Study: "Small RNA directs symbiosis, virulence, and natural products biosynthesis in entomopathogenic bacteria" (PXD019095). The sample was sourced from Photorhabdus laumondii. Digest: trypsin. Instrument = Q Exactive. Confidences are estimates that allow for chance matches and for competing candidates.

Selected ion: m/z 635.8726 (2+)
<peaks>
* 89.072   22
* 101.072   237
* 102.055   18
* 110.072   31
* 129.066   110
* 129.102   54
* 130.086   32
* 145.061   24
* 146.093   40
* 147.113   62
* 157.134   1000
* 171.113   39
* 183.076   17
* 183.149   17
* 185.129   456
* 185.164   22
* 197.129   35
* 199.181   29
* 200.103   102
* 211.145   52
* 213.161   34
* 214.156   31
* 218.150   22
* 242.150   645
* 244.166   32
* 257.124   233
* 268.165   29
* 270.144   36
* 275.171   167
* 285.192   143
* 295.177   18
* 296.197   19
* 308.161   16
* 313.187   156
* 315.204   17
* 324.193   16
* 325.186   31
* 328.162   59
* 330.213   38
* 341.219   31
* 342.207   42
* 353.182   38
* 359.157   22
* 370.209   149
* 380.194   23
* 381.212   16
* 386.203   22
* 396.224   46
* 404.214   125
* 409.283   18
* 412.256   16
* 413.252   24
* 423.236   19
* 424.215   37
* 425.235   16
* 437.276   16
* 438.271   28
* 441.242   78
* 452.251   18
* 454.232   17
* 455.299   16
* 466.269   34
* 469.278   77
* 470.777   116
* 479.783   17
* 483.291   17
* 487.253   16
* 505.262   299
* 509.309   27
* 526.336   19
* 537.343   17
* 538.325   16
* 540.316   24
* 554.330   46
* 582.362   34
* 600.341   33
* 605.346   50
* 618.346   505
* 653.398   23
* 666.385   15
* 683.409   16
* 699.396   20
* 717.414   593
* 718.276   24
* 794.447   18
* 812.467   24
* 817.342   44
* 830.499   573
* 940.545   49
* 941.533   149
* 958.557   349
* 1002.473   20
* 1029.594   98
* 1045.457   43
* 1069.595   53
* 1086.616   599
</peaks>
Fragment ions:
147.113 y1+
218.150 y2+
275.171 y3+
404.214 y4+
505.262 y5+
618.346 y6+
717.414 y7+
830.499 y8+
958.557 y9+
479.783 y9++
1029.594 y10+
1086.616 y11+
185.129 b2+
242.150 b3+
313.187 b4+
441.242 b5+
554.330 b6+
653.398 b7+
129.102 y1-H2O+
130.086 y1-NH3+
386.203 y4-H2O+
487.253 y5-H2O+
940.545 y9-H2O+
941.533 y9-NH3+
470.777 y9-H2O++
1069.595 y11-NH3+
295.177 b4-H2O+
423.236 b5-H2O+
424.215 b5-NH3+
157.134 a2+
214.156 a3+
285.192 a4+
413.252 a5+
526.336 a6+
129.066 internal GA
171.113 internal LG
185.164 internal LV-CO
200.103 internal AQ
213.161 internal LV
257.124 internal GAQ
341.219 internal QLV
359.157 internal TEGA
370.209 internal LGAQ
412.256 internal AQLV
101.072 Imm-Q
102.055 Imm-E
Leading candidate: ALGAQLVLTEGAK - 99%
Modified residues: none; Matched intensity: 84%; Cleavages seen: 11 of 12; Source protein: Cysteine synthase (cysK, A0A6L9JIC4); Position in protein: 106-118; Measured neutral mass: 1269.731 Da